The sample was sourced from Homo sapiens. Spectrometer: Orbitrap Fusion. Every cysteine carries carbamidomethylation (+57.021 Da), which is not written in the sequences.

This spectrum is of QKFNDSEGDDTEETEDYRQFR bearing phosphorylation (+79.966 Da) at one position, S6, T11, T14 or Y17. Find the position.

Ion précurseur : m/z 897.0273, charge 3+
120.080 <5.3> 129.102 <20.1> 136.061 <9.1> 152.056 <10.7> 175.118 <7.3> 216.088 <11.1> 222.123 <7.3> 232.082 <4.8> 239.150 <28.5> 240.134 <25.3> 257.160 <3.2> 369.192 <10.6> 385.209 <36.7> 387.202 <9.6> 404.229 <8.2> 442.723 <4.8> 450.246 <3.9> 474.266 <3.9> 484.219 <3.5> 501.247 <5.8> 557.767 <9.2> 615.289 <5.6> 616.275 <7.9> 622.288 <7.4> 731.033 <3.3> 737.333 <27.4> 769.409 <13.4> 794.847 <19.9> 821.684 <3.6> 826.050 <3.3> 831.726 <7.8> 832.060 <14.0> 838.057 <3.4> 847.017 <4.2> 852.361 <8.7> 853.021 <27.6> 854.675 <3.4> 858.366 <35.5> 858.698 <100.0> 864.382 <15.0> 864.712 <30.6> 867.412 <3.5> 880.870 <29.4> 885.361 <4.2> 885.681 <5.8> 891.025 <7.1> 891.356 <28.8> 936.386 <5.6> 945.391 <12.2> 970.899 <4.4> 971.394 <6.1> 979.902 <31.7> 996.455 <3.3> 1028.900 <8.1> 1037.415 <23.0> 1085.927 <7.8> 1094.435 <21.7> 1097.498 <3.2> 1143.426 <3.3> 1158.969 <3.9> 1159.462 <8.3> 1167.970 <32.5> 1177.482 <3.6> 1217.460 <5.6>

The modification must be on S6, not on T11, to fit y11++ at 737.333, y12++ at 794.847 and y14++ at 880.870. Checked against y11++ at 737.333, y12++ at 794.847 and y14++ at 880.870: S6 fits, no fit for T14. y5++ at 385.209, y11++ at 737.333 and y14++ at 880.870: consistent with S6, not with Y17. Answer: S6 (QKFNDS[+79.9663]EGDDTEETEDYRQFR).

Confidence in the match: 99%
Labelled peaks: 385.209 y5++, 1167.970 y19-H3PO4++, 979.902 y16-H3PO4++, 880.870 y14++, 891.356 prec-NH3+++, 239.150 b2-H2O, 737.333 y11++, 240.134 b2-NH3, 1037.415 y17-H3PO4++, 1094.435 y18-H3PO4++, 794.847 y12++, 769.409 y5, 945.391 y15++, 387.202 b3-NH3, 557.767 y8++, 852.361 y13++, 404.229 b3, 1028.900 y16++, 616.275 b5-NH3, 622.288 y9++, 175.118 y1, 891.025 prec-H2O+++, 501.247 b4-NH3, 615.289 b5-H2O, 936.386 y15-H2O++, 120.080 b2-H2O++, 442.723 y6++, 450.246 y3, 867.412 y6-NH3, 1143.426 y18++, 996.455 y7-NH3, 257.160 b2, 1097.498 y8-NH3